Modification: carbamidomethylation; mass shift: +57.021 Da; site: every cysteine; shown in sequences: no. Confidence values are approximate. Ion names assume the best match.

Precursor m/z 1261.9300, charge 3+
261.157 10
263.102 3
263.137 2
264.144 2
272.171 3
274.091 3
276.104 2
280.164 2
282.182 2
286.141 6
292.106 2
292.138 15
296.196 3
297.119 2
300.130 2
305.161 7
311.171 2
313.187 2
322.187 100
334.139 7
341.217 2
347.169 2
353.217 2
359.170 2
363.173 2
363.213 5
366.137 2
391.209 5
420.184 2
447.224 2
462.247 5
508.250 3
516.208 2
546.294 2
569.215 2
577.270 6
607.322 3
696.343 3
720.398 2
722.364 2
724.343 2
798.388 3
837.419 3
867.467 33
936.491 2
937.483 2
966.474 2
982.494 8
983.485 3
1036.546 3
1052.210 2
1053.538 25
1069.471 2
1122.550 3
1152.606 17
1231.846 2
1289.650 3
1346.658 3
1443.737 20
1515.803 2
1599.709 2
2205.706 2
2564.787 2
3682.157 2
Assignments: y2 322.187, y4 508.250, y5 607.322, y6 720.398, y7 867.467, y8 982.494, y9 1053.538, y10 1152.606, y11 1289.650, y12 1346.658, y13 1443.737, y13 2+ 722.364, y2-NH3 305.161, y3-NH3 420.184, internal FL 261.157, internal DF 263.102, internal VAD 286.141, internal PGH 292.138, internal ADF 334.139, internal APGH 363.173, internal PGHV 391.209, internal ADFL 447.224, internal PGHVA 462.247, internal PGHVAD 577.270
Ranked matches:
#1 NASNSCTVLSLLGAPCAFMGSMAPGHVADFLVADFR - very likely, 90%
Mods: only the fixed ones
Elemental formula: C164H255N45O50S4
Calculated monoisotopic mass: 3782.7677 Da
Explained intensity: 75%
Protein's organism: Homo sapiens
Precursor neutral mass: 3782.768 Da

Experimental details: The sample originates from Homo sapiens. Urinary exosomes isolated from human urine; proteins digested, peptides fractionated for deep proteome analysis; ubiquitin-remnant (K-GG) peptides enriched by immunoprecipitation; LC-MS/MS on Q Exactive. The sample: material: urinary exosomes. Acquired with HCD fragmentation.